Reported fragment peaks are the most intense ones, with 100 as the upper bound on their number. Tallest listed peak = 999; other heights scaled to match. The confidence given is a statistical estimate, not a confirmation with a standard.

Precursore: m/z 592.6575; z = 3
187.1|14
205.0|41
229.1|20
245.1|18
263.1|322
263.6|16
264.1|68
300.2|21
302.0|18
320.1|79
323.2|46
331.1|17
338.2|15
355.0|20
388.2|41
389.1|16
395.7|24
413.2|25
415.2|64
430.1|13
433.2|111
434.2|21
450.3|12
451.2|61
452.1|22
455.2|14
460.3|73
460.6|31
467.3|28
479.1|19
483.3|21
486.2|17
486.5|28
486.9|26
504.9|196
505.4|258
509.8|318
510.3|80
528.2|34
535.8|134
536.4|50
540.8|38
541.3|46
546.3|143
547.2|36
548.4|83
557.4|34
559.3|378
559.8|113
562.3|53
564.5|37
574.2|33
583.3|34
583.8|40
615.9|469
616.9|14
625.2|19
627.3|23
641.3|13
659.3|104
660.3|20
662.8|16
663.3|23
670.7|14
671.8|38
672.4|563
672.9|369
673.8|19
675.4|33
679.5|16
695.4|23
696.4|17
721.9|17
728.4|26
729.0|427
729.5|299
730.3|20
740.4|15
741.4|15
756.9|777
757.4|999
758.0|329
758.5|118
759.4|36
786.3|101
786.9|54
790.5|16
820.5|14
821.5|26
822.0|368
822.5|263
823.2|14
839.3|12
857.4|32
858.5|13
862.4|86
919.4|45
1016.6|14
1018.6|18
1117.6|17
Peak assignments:
m/z 205.0: y2
m/z 320.1: y3
m/z 433.2: y4
m/z 546.3: y5
m/z 659.3: y6
m/z 857.4: y8
m/z 562.3: b3
m/z 675.4: b4
m/z 919.4: b6
m/z 1018.6: b7
m/z 509.8: b7²⁺
m/z 1117.6: b8
m/z 559.3: b8²⁺
m/z 615.9: b9²⁺
m/z 672.4: b10²⁺
m/z 729.0: b11²⁺
m/z 786.3: b12²⁺
m/z 822.0: b13²⁺
m/z 528.2: y5-H2O
m/z 434.2: y4 13C
m/z 547.2: y5 13C
m/z 660.3: y6 13C
m/z 858.5: y8 13C
Possible identities:
* [TMTpro]-GAEIDEVVLILDAD, probable, 90%
Modifications: a TMTpro tag on the N-terminus; Share of listed intensity explained: 36%; Backbone bonds with an ion: 10 of 13; Protein: Acetyltransferase (KY5_1792, A0A291Q4V0); Position in protein: 145-158; Organism: Streptomyces formicae; Residues the ladder does not order: G1-E3, D5-E6

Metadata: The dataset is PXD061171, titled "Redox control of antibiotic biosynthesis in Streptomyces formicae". The sample comes from Streptomyces formicae. Conditions of this sample: material: whole-cell biomass; medium: SFM agar; time: 5 days growth. Digestion of the proteins employed trypsin. Acquisition: CID on Orbitrap Eclipse. Low-resolution MS/MS; allow 0.5 m/z on fragment masses.